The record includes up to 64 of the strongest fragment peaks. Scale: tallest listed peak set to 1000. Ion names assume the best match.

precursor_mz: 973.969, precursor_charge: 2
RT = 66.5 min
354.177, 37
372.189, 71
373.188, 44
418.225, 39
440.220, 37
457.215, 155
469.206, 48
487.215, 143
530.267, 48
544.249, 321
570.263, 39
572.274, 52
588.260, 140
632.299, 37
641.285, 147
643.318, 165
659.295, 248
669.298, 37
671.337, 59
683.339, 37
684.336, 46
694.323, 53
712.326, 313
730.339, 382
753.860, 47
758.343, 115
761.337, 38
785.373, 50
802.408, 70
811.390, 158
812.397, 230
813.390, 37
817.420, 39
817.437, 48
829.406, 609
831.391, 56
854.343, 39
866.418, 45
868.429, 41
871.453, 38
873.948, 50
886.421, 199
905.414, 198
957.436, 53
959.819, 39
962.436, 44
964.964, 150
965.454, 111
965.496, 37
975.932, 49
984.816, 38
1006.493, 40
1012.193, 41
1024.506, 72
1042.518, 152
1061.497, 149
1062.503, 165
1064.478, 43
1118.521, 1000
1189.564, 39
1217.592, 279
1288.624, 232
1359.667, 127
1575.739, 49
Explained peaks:
457.215,y4
544.249,y5 +S
643.318,y6 +V
758.343,y7 +D
905.414,y8 +F
1061.497,y10 +GV
1118.521,y11 +G
1217.592,y12 +V
1288.624,y13 +A
1359.667,y14 +A
1575.739,y16 +DT
866.418,y18++ +GV
372.189,b5
487.215,b6 +D
588.260,b7 +T
659.295,b8 +A
730.339,b9 +A
829.406,b10 +V
886.421,b11 +G
1042.518,b13 +GV
1189.564,b14 +F
671.337,y14-H2O++
354.177,b5-H2O
469.206,b6-H2O
570.263,b7-H2O
641.285,b8-H2O
712.326,b9-H2O
811.390,b10-H2O
868.429,b11-H2O
1024.506,b13-H2O
964.964,prec-H2O++
965.454,prec-NH3++
1062.503,y10 13C
Call: GTGGVDTAAVGGVFDVSNAD[-18.0106]R
ID confidence: 0.75
Competing matches: GTGGVDTAAVGGVFDVS[-18.0106]NADR, probability 0.10; something else, probability 0.15
Protein match: Creatine kinase B-type (CKB, P12277)
Position in protein: 321-341
Taxon: Homo sapiens

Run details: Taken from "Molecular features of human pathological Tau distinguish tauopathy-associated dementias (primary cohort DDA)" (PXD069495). Sample origin: Homo sapiens. Protease for the digest: trypsin. Acquisition instrument: timsTOF Pro.